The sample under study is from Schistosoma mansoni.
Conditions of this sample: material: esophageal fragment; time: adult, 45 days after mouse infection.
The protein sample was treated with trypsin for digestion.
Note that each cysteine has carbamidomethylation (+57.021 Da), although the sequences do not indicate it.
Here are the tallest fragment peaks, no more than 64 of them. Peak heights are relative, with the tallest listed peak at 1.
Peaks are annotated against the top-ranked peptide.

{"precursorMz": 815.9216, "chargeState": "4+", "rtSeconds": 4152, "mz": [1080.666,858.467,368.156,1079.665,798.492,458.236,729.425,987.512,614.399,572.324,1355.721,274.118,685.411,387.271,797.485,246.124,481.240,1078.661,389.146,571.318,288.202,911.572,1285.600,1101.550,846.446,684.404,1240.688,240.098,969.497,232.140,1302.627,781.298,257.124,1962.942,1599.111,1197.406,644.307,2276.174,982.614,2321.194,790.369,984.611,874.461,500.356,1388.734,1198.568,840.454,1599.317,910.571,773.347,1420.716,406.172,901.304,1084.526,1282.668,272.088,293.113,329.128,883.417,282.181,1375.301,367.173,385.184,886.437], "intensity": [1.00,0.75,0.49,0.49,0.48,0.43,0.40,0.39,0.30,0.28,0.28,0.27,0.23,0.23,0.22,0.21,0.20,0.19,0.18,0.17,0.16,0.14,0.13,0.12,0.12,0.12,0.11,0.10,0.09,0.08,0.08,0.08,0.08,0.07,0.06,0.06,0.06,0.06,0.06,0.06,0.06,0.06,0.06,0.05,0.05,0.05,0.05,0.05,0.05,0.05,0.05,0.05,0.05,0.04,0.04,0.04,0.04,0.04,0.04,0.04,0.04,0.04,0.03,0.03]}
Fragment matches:
| m/z | ion |
|---|---|
| 240.098 | b2-NH3 |
| 257.124 | b2 |
| 288.202 | y2 |
| 293.113 | internal-YE |
| 367.173 | b3-H2O |
| 368.156 | b3-NH3 |
| 385.184 | b3 |
| 387.271 | y3 |
| 481.240 | b4-NH3 |
| 500.356 | y4 |
| 614.399 | y5 |
| 644.307 | b5-NH3 |
| 729.425 | y6 |
| 773.347 | b6-NH3 |
| 790.369 | b6 |
| 840.454 | y7-H2O |
| 858.467 | y7 |
| 886.437 | b7-NH3 |
| 969.497 | y8-H2O |
| 987.512 | y8 |
| 1084.526 | y9-NH3 |
| 1101.550 | y9 |
| 1198.568 | y10-NH3 |
| 1282.668 | b11-H2O |
| 1285.600 | y11-NH3 |
| 1302.627 | y11 |
| 1420.716 | b12-NH3 |
Suggested sequence: QQQLYEIGNLLHPDVPISNNEEDNLVIR
Confidence: 0.90
PTMs: none
Molecular formula: C142H226N40O48
Mass error: +3.1 ppm
Bonds covered: 12 of 27
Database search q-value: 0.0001
Order taken from the database: L4-E6, I7-I17, S18-N19, I27-R28